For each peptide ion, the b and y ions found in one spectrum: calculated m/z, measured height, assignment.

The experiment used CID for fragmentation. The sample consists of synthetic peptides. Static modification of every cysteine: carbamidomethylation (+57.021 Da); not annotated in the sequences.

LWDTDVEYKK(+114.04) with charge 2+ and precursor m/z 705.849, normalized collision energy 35
261.1557:18 y1,
300.1707:40 b2,
389.2507:22 y2,
415.1976:25 b3,
448.2296:2 y6^2+,
498.7535:2 y7^2+,
516.2453:17 b4,
552.3140:53 y3,
556.2669:9 y8^2+,
575.7744:5 b9^2+,
631.2722:35 b5,
649.3066:86 y9^2+,
681.3566:66 y4,
730.3406:11 b6,
780.4250:51 y5,
859.3832:19 b7,
895.4520:34 y6,
996.4996:40 y7,
1022.4465:17 b8,
1111.5266:100 y8,
1150.5415:14 b9

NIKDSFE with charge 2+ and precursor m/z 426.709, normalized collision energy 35
148.0604:16 y1,
228.1343:29 b2,
295.1288:3 y2,
313.1450:2 y5^2+,
353.1819:2 b6^2+,
369.6871:3 y6^2+,
382.1609:1 y3,
497.1878:2 y4,
558.2882:2 b5,
625.2828:100 y5,
705.3566:31 b6,
738.3668:2 y6

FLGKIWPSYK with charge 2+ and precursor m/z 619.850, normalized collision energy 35
261.1598:14 b2,
310.1761:11 y2,
318.1812:6 b3,
340.6738:2 y5^2+,
397.2082:9 y3,
446.2762:22 b4,
461.2633:10 y7^2+,
465.2658:2 b8^2+,
489.7740:99 y8^2+,
494.2609:82 y4,
546.3160:41 y9^2+,
559.3602:43 b5,
680.3402:85 y5,
745.4396:47 b6,
793.4243:96 y6,
842.4923:5 b7,
921.5193:9 y7,
929.5244:9 b8,
978.5407:100 y8,
1091.6248:3 y9,
1092.5876:16 b9

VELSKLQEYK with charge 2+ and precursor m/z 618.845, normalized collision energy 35
229.1183:36 b2,
310.1761:70 y2,
342.2024:10 b3,
404.7318:4 y6^2+,
429.2344:11 b4,
439.2187:10 y3,
448.2478:7 y7^2+,
464.2609:2 b8^2+,
504.7899:100 y8^2+,
557.3293:10 b5,
567.2773:23 y4,
569.3112:39 y9^2+,
670.4134:14 b6,
680.3614:59 y5,
798.4720:11 b7,
808.4564:29 y6,
895.4883:73 y7,
927.5146:77 b8,
1008.5724:68 y8,
1090.5779:18 b9,
1137.6150:3 y9

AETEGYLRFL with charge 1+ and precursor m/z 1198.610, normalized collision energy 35
435.2714:2 y3,
548.3555:2 y4,
651.2620:3 b6,
711.4188:3 y5,
764.3461:3 b7,
768.4403:82 y6,
897.4828:4 y7,
920.4472:34 b8,
998.5306:100 y8,
1067.5156:10 b9,
1127.5731:1 y9

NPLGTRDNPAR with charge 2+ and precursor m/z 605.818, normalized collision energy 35
175.1190:5 y1,
212.1030:2 b2,
325.1870:5 b3,
343.2088:8 y3,
415.2174:2 y7^2+,
443.7281:5 y8^2+,
457.2518:98 y4,
483.2562:3 b5,
500.2701:8 y9^2+,
518.7621:3 b10^2+,
548.7965:10 y10^2+,
572.2787:22 y5,
639.3573:5 b6,
754.3842:100 b7,
868.4272:12 b8,
886.4490:3 y8,
1036.5171:31 b10

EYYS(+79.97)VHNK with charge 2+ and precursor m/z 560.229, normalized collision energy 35
249.1452:8 y4^2+,
261.1557:55 y2,
293.1132:20 b2,
332.6443:11 y5^2+,
398.2146:100 y3,
414.1760:53 y6^2+,
430.1548:24 b6^2+,
456.1765:33 b3,
487.1762:41 b7^2+,
495.7077:80 y7^2+,
497.2831:55 y4,
623.1749:11 b4,
664.2814:64 y5,
722.2433:14 b5,
827.3447:48 y6,
859.3022:19 b6,
973.3452:45 b7,
990.4081:19 y7

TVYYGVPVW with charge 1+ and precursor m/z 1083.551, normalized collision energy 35
401.2183:58 y3,
500.2867:2 y4,
527.2500:3 b4,
557.3082:7 y5,
584.2715:6 b5,
683.3399:100 b6,
720.3715:12 y6,
780.3926:8 b7,
879.4611:45 b8,
883.4349:22 y7

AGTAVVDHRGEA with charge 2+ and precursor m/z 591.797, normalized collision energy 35
230.1135:6 b3,
301.1506:12 b4,
342.6566:2 y6^2+,
392.1908:6 y7^2+,
400.2191:16 b5,
432.2201:8 y4,
441.7250:6 y8^2+,
454.2408:15 b9^2+,
477.2436:18 y9^2+,
482.7516:5 b10^2+,
499.2875:8 b6,
527.7675:25 y10^2+,
547.2729:53 b11^2+,
556.2782:34 y11^2+,
569.2791:67 y5,
614.3144:7 b7,
684.3060:52 y6,
751.3734:5 b8,
783.3744:100 y7,
882.4428:21 y8,
907.4744:5 b9,
953.4799:5 y9

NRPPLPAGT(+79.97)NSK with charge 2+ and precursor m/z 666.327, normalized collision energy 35
234.1448:2 y2,
271.1513:21 b2,
348.1878:5 y3,
368.2041:2 b3,
373.7190:1 b7^2+,
377.6602:1 y7^2+,
482.7286:4 y9^2+,
492.7368:2 b9^2+,
531.2550:2 y10^2+,
578.3409:41 b5,
586.2232:6 y5,
593.2742:3 b11^2+,
609.3055:40 y11^2+,
657.2604:100 y6,
675.3937:1 b6,
746.4308:4 b7,
754.3131:17 y7,
803.4523:4 b8,
867.3972:2 y8,
964.4500:5 y9,
984.4662:2 b9,
1061.5027:20 y10

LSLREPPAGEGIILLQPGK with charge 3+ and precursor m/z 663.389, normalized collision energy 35
301.1870:25 y3,
384.7525:2 y7^2+,
429.2456:25 y4,
469.8053:1 y9^2+,
470.3085:3 b4,
525.7825:6 b10^2+,
534.3266:1 y10^2+,
542.3297:30 y5,
554.2933:13 b11^2+,
598.3559:2 y12^2+,
599.3511:4 b5,
610.8353:55 b12^2+,
646.8823:14 y13^2+,
655.4138:22 y6,
667.3774:3 b13^2+,
695.4086:2 y14^2+,
696.4039:4 b6,
723.9194:60 b14^2+,
759.9299:2 y15^2+,
768.4978:35 y7,
780.4614:72 b15^2+,
793.4567:1 b7,
837.9805:2 y16^2+,
844.4907:100 b16^2+,
864.4938:4 b8,
881.5818:4 y8,
893.0171:4 b17^2+,
894.5225:4 y17^2+,
921.5153:7 b9,
938.6033:4 y9,
1050.5579:2 b10,
1107.5793:3 b11,
1220.6633:2 b12